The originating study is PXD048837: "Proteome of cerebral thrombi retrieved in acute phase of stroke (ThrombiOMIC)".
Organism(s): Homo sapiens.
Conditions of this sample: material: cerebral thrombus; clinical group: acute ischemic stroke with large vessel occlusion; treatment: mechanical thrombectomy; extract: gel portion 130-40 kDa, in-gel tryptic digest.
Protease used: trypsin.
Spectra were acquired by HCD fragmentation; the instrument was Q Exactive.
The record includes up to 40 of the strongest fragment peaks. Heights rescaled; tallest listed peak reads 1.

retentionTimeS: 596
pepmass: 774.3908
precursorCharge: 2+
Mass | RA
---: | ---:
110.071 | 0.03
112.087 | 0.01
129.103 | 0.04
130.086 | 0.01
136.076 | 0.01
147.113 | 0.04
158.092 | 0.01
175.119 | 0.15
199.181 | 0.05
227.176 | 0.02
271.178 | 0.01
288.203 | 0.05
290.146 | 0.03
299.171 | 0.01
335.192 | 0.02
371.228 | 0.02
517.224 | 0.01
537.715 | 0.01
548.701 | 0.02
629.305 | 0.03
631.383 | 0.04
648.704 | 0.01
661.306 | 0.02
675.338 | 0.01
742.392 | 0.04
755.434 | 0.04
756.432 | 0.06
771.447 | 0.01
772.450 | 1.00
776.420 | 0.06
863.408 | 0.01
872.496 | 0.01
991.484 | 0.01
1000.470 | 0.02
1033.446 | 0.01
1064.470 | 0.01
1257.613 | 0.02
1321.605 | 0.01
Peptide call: IISGIHM[Oxidation]QTSESTK
Conf.: probable
Modifications: oxidation on M7 | Calculated monoisotopic mass: 1546.7661 Da | Error: +0.6 ppm | Matched intensity: 19% | Bonds covered: 5 of 13 | Protein: Platelet endothelial cell adhesion molecule (PECAM1, P16284) | Residues: 210-223
Fragment ions:
110.071  immonium H
129.103  y1-H2O
130.086  y1-NH3
147.113  y1
199.181  a2
227.176  b2
335.192  y3
371.228  b4
629.305  y12-CH4SO++
661.306  y12++
742.392  precursor-CH4SO++
863.408  y8-CH4SO
1000.470  y9-CH4SO
1064.470  y9
1257.613  y12-CH4SO
1321.605  y12